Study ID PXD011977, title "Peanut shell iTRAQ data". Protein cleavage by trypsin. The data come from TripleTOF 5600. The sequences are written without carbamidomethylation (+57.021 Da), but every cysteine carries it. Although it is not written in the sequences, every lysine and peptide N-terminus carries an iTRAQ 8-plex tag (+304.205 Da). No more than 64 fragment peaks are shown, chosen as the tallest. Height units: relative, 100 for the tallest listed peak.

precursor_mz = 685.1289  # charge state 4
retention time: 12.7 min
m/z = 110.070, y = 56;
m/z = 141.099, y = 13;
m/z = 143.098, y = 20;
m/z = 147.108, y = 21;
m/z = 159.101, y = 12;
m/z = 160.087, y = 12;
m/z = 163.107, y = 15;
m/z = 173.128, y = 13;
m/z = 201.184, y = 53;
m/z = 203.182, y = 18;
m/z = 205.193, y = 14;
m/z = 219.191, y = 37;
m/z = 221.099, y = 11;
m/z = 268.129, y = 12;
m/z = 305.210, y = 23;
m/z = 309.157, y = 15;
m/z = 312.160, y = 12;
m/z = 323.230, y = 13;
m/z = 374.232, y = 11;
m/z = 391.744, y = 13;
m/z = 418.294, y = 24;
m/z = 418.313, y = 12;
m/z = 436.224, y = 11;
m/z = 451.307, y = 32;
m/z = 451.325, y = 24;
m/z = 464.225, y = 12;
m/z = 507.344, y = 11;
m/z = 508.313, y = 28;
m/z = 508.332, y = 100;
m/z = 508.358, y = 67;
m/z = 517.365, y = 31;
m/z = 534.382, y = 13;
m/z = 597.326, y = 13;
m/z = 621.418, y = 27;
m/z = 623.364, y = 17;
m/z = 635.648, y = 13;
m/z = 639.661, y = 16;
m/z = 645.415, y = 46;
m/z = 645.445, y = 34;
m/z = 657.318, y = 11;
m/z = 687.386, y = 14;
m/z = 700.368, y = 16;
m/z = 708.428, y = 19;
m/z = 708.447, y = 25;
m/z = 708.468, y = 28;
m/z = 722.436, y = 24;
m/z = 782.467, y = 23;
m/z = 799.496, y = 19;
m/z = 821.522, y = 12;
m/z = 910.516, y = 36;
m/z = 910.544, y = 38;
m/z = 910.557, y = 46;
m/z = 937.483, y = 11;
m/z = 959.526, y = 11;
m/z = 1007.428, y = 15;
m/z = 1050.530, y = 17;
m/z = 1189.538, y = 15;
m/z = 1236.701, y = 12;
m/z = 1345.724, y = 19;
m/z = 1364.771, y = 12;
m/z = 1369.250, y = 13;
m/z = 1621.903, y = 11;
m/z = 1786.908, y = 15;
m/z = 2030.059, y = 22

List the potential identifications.
LVQHQPTQHPTSEELSIGK (99%)

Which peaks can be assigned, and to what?
Imm-H 110.070 | intact tag 305.210 | b4++ 391.744 | b1+ 418.294 | y1+ 451.325 | int. HQPT 464.225 | y2+ 508.332 | b2+ 517.365 | y3+ 621.418 | b14+++ 639.661 | b3+ 645.415 | b9++ 687.386 | y4+ 708.447 | b4+ 782.467 | b5+ 910.544 | b16-NH3++ 1050.530 | b8+ 1236.701 | y10+ 1364.771 | prec++ 1369.250 | b15+ 2030.059

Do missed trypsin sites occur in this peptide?
Zero missed sites.

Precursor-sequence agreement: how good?
Calculated m/z 685.1328 implies an error of -5.7 ppm.